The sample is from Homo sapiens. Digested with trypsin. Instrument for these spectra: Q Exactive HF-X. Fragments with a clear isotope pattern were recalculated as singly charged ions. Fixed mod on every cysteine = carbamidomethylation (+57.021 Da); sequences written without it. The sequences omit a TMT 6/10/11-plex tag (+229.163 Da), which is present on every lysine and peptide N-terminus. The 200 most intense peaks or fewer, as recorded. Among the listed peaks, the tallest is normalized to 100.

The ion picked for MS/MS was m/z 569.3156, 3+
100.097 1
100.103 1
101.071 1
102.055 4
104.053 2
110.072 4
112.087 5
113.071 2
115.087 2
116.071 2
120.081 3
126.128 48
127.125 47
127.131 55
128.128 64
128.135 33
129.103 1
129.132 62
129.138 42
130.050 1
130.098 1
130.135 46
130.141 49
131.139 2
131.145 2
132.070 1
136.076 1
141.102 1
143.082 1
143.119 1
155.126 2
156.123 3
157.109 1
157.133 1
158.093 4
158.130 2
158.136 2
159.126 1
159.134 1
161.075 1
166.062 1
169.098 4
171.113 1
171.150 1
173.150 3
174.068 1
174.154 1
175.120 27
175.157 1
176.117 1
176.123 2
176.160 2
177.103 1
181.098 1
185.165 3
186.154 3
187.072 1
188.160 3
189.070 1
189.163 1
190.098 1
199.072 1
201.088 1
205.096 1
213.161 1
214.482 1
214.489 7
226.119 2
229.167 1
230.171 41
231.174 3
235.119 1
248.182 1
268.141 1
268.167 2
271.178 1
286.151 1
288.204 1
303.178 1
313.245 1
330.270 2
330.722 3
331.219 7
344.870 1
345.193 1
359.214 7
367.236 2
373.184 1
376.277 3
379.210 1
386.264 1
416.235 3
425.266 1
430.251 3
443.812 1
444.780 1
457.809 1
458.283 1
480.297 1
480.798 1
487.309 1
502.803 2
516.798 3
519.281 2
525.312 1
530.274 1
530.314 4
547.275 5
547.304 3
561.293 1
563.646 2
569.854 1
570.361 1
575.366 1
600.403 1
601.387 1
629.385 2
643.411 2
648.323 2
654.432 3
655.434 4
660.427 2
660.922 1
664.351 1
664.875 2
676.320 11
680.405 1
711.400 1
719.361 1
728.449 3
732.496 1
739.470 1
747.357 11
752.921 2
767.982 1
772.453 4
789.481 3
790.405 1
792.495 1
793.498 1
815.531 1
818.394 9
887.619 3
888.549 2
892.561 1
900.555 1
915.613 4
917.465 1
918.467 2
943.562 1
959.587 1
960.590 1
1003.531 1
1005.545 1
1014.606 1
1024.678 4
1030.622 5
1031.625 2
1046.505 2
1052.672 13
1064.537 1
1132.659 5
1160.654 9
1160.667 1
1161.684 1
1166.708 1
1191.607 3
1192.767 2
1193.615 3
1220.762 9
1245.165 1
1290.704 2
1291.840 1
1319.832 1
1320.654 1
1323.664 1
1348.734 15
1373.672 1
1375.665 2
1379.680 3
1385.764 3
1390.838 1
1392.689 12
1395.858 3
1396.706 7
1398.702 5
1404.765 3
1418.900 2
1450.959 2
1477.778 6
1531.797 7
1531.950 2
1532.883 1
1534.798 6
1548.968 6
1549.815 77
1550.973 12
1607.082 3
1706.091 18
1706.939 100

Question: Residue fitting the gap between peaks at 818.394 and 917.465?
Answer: The observed gap, 99.071, agrees with the residue mass of valine (V), 99.068.

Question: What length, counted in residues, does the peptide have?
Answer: Residues: 11.

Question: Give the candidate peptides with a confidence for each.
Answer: EGMEAAVEKQR (0.99)

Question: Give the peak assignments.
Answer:
  101.071 imm. Q
  102.055 imm. E
  104.053 imm. M
  112.087 imm. R-NH3
  126.128 tag reporter
  127.125 tag reporter
  127.131 tag reporter
  128.128 tag reporter
  128.135 tag reporter
  129.132 tag reporter
  129.138 tag reporter
  130.135 tag reporter
  130.141 tag reporter
  131.139 tag reporter
  131.145 tag reporter
  157.109 y1-H2O
  158.093 y1-NH3
  175.120 y1
  176.123 y1 isotope
  230.171 intact tag
  231.174 intact tag isotope
  286.151 y2-NH3
  303.178 y2
  330.722 y3(2+)
  331.219 a1
  359.214 b1
  416.235 b2
  444.780 y5(2+)
  480.297 y6(2+)
  480.798 y6(2+) isotope
  519.281 a3
  547.275 b3
  563.646 parent-NH3(3+)
  643.411 y3-NH3
  648.323 a4
  676.320 b4
  719.361 a5
  747.357 b5
  772.453 y4-NH3
  789.481 y4
  818.394 b6
  888.549 y5
  917.465 b7
  959.587 y6
  960.590 y6 isotope
  1030.622 y7
  1031.625 y7 isotope
  1046.505 b8
  1290.704 y9
  1385.764 b9-H2O